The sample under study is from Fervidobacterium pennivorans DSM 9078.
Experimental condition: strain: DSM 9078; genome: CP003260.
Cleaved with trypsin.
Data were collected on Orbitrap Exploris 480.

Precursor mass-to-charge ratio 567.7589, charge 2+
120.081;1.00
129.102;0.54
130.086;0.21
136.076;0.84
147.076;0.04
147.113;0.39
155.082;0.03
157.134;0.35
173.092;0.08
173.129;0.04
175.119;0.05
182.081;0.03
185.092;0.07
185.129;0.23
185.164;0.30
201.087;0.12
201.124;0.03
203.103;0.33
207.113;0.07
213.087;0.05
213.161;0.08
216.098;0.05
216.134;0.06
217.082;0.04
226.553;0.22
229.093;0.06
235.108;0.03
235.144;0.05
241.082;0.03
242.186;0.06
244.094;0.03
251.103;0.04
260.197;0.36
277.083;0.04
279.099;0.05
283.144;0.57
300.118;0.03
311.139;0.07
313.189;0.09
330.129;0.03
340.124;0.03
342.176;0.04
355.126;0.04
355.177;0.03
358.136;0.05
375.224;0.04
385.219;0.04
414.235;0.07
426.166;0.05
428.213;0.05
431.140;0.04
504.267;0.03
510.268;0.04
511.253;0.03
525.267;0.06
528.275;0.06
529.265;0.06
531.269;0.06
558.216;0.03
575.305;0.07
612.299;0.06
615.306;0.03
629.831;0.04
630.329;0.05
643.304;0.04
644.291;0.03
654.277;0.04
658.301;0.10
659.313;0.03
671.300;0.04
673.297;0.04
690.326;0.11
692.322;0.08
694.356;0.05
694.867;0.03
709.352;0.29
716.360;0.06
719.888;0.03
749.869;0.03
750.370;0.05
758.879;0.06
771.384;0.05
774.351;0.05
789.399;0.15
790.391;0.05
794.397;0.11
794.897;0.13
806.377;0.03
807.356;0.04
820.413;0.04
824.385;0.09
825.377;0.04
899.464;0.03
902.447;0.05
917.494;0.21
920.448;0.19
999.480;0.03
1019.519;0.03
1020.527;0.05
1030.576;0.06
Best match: FYDPSKTNY (more likely than not)
Peak annotations:
120.08: immonium F
136.08: immonium Y
283.14: a_2+
709.35: y_6+
824.39: y_7+
313.19: internal-PSK
692.32: y_6-NH3+
311.14: b_2+
414.24: internal-PSKT
525.27: y_4+
612.30: y_5+
528.28: internal-PSKTN
279.10: y_2-NH3+
426.17: b_3+
428.21: internal-DPSK
807.36: y_7-NH3+
300.12: internal-DPS
182.08: y_1+
355.18: y_6++